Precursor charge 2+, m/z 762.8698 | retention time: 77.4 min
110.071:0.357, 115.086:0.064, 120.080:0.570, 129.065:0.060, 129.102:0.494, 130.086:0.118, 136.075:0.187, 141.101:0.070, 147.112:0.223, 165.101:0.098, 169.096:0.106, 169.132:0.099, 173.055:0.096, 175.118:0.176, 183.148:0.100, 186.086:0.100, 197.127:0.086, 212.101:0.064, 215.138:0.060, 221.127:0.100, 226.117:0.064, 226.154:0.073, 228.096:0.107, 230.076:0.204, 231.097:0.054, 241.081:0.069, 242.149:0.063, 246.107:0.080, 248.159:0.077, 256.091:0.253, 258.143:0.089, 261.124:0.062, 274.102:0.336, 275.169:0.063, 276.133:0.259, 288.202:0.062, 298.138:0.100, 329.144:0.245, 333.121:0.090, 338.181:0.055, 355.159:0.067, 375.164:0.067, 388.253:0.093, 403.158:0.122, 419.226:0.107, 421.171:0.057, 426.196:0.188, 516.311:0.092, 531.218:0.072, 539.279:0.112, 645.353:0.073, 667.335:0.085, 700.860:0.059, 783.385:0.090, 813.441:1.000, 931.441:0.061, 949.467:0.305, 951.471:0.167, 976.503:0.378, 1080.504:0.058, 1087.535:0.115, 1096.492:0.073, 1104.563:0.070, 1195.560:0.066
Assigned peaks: 120.080 -> imm. F | 129.102 -> y1-H2O | 130.086 -> y1-NH3 | 136.075 -> imm. Y | 141.101 -> PA-CO internal | 147.112 -> y1 | 169.096 -> PA internal | 173.055 -> b2 | 242.149 -> QL internal | 246.107 -> a3 | 256.091 -> b3-H2O | 258.143 -> y2-NH3 | 261.124 -> YP internal | 274.102 -> b3 | 275.169 -> y2 | 276.133 -> FQ internal | 298.138 -> PAE internal | 329.144 -> AEQ internal | 388.253 -> y3 | 403.158 -> b4-H2O | 421.171 -> b4 | 426.196 -> PAEQ internal | 516.311 -> y4 | 531.218 -> b5-H2O | 539.279 -> PAEQL internal | 645.353 -> y5 | 667.335 -> PAEQLQ internal | 813.441 -> y7 | 976.503 -> y8 | 1087.535 -> y9-NH3 | 1104.563 -> y9
Leading candidate: DGTFQYPAEQLQK (secure, 99%)
Mods: none | Formula: C68H101N17O23 | Calculated monoisotopic mass: 1523.7256 Da | Mass error: -0.4 ppm | Bond coverage: 10 of 12 | Organism: Sparus aurata | Order not fixed by the main ion series: D1-G2, P7-A8

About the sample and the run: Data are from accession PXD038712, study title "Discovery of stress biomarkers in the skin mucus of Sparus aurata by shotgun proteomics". Sample organism: Sparus aurata. Sample conditions: material: skin mucus; treatment: hypoxia. Proteins were cut into peptides with trypsin. MS instrument: Q Exactive.